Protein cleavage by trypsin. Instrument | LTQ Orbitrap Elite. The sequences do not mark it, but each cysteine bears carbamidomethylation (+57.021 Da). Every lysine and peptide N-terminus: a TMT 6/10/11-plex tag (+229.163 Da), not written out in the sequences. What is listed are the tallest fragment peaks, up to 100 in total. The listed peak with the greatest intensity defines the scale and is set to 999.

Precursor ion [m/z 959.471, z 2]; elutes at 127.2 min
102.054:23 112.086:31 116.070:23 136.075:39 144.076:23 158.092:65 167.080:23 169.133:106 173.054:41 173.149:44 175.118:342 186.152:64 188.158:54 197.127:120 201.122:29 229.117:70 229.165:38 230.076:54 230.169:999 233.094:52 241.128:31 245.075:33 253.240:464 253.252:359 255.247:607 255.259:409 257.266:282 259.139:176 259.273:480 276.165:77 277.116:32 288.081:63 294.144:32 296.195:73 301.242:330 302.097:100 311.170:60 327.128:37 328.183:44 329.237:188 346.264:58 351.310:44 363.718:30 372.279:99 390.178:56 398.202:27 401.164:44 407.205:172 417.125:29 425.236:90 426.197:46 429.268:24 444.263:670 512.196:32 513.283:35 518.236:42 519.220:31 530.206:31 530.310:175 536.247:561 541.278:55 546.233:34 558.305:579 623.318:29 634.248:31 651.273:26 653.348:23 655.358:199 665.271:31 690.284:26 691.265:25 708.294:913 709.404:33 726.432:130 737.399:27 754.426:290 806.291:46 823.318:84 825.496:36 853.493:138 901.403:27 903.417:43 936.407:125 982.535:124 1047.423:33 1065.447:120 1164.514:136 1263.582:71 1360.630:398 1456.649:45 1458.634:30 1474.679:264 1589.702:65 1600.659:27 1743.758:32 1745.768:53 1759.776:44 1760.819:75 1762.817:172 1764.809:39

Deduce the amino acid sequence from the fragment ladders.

Neutral mass 1916.927 Da (precursor m/z 959.471, 2+).

y series, reading in from the C-terminus, initial value water plus a proton (19.018):
y1 175.118: +156.100 = R
y2 276.165: +101.047 = T
y3 407.205: +131.040 = M
y4 536.247: +129.042 = E
y5 651.273: +115.026 = D
y6 708.294: +57.021 = G
y7 823.318: +115.024 = D
y8 936.407: +113.089 = L/I
y9 1065.447: +129.040 = E
y10 1164.514: +99.067 = V
y11 1263.582: +99.068 = V
y12 1360.630: +97.048 = P
y13 1474.679: +114.049 = N
y14 1589.702: +115.023 = D
From the last y ion to the whole peptide (MH+): 328.23 = V with the terminal +229.16

The b ladder begins at 1.007 (a proton) and is read from the N-terminus:
b1 329.237: +328.230 = V with the terminal +229.16
b2 444.263: +115.026 = D
b3 558.305: +114.042 = N
b4 655.358: +97.053 = P
b5 754.426: +99.068 = V
b6 853.493: +99.067 = V
b7 982.535: +129.042 = E

Peptide matched to the spectrum: VDNPVVELDGDEMTR, computed mass 1916.935 Da. The steps do not tell L from I, so the letters chosen there are not shown by the ladders.

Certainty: 99%
Matched peaks: imm(E) = 102.054, imm(R-NH3) = 112.086, y1-NH3 = 158.092, internal-PV-CO = 169.133, internal-DG = 173.054, y1 = 175.118, internal-PV = 197.127, internal-VE-CO = 201.122, internal-VE = 229.117, internal-DN = 230.076, whole tag = 230.169, internal-MT = 233.094, internal-DE = 245.075, y2-NH3 = 259.139, y2 = 276.165, internal-DGD = 288.081, internal-PVV = 296.195, a1 = 301.242, internal-GDE = 302.097, internal-NPV = 311.170, internal-DNP = 327.128, internal-VVE = 328.183, b1 = 329.237, y3-NH3 = 390.178, internal-LDGD = 401.164, y3 = 407.205, internal-DGDE = 417.125, internal-PVVE = 425.236, internal-DNPV = 426.197, b2 = 444.263, y4-H2O = 518.236, y4-NH3 = 519.220, a3 = 530.310, y4 = 536.247, b3-NH3 = 541.278, b3 = 558.305, y5-NH3 = 634.248, y5 = 651.273, internal-PVVELD = 653.348, b4 = 655.358, y6-H2O = 690.284, y6-NH3 = 691.265, y6 = 708.294, a5 = 726.432, b5-NH3 = 737.399, b5 = 754.426, y7-NH3 = 806.291, y7 = 823.318, a6 = 825.496, b6 = 853.493, y8 = 936.407, b7 = 982.535, y9 = 1065.447, y10 = 1164.514, y11 = 1263.582, y12 = 1360.630, y13 = 1474.679, y14 = 1589.702